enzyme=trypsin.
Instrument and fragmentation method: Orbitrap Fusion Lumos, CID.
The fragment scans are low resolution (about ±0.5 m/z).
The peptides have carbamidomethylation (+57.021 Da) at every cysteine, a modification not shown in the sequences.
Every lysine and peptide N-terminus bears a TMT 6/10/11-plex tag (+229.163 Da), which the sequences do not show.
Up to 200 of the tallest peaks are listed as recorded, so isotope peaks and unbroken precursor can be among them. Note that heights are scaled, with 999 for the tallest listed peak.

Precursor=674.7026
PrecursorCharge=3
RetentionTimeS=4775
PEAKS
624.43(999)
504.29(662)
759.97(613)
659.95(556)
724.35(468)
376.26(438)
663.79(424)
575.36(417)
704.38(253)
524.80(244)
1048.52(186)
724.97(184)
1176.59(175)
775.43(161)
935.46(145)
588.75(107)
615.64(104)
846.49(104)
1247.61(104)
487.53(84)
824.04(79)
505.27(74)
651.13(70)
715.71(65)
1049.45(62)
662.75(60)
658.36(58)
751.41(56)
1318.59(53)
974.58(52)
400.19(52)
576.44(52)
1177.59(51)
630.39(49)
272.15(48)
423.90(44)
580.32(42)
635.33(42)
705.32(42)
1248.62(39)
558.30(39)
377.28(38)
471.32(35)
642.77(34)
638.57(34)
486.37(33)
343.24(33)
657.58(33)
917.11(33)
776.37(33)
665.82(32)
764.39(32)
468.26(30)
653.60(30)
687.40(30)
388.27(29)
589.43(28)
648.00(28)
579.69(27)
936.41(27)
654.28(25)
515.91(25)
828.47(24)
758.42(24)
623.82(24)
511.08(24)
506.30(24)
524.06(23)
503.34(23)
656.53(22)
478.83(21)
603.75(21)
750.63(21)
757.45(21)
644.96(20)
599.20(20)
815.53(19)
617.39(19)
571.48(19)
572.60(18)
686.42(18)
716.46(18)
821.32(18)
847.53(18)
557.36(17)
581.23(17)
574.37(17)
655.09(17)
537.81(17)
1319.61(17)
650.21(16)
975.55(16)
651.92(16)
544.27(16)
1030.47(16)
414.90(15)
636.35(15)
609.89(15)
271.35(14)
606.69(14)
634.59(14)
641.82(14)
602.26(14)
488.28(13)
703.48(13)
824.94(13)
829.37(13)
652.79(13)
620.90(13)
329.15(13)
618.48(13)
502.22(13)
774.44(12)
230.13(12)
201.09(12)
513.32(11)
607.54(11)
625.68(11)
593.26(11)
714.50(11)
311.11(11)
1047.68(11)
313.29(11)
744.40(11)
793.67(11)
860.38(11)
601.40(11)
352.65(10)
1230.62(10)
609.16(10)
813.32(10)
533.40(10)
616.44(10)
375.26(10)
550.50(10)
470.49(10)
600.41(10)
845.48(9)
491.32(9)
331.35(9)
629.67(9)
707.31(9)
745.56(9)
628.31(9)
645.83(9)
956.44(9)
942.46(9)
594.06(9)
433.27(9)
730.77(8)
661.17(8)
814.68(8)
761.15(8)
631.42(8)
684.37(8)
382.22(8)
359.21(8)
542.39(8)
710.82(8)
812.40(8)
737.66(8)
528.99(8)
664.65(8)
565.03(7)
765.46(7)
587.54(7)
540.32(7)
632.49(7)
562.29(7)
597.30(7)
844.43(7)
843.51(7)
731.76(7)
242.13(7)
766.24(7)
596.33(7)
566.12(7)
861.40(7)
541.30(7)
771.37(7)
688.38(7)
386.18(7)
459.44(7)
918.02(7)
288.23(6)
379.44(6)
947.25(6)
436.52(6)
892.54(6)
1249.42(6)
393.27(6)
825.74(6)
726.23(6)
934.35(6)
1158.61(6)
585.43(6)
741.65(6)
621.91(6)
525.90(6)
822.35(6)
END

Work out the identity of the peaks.
376.26: y1
504.29: y2
575.36: y3
704.38: y4
775.43: y5
846.49: y6
974.58: y7
487.53: y7^2
635.33: b3
764.39: b4
935.46: b6
1048.52: b7
524.80: b7^2
1176.59: b8
588.75: b8^2
1247.61: b9
624.43: b9^2
1318.59: b10
659.95: b10^2
724.35: b11^2
759.97: b12^2
824.04: b13^2
558.30: y3-17
687.40: y4-17
757.45: y5-18
758.42: y5-17
828.47: y6-18
377.28: y1 iso1
505.27: y2 iso1
576.44: y3 iso1
636.35: b3 iso1
688.38: y4-17 iso1
705.32: y4 iso1
765.46: b4 iso1
776.37: y5 iso1
829.37: y6-18 iso1
847.53: y6 iso1
936.41: b6 iso1
975.55: y7 iso1
1049.45: b7 iso1
1177.59: b8 iso1
1248.62: b9 iso1
1319.61: b10 iso1

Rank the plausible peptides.
  YLEEGNIQAAEAQK (confidence 0.99)

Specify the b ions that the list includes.
b3, b4, b6, b7, b8, b9, b10, b11, b12 and b13.

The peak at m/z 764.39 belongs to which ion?
The ion b4 gives the peak at m/z 764.39; it corresponds to the first 4 residues (YLEE), charge 1+.

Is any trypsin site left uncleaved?
It has none.

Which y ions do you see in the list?
y1, y2, y3, y4, y5, y6 and y7.